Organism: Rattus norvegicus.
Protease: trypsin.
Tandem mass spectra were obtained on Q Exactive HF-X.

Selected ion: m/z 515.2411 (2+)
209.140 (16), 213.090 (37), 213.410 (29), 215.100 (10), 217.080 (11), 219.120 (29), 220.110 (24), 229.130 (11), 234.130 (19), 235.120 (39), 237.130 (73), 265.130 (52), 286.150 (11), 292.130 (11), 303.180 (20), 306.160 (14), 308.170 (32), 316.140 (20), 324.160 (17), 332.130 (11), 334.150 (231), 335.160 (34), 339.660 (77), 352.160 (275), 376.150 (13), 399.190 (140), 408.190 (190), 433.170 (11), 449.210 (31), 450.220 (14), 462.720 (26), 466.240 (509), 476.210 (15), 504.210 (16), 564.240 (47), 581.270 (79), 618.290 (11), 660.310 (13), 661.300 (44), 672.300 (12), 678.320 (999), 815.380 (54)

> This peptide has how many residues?
Residue count: 9.

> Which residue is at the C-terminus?
Arginine, written R.

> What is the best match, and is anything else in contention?
  DVHPDYGAR [0.99]

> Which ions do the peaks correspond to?
303.180 → y3
466.240 → y4
581.270 → y5
678.320 → y6
339.660 → y6^2
815.380 → y7
408.190 → y7^2
215.100 → b2
352.160 → b3
449.210 → b4
564.240 → b5
229.130 → y2-NH3
286.150 → y3-NH3
660.310 → y6-H2O
661.300 → y6-NH3
399.190 → y7-H2O^2
334.150 → b3-H2O
235.120 → HP internal
292.130 → YGA internal
376.150 → PDY internal
433.170 → PDYG internal
504.210 → PDYGA internal

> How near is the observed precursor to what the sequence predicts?
m/z calculated: 515.2411. Resulting error: +0.1 ppm.

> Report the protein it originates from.
Catalase (Cat, P04762), residues 484 to 492.

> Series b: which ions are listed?
b2, b3, b4 and b5.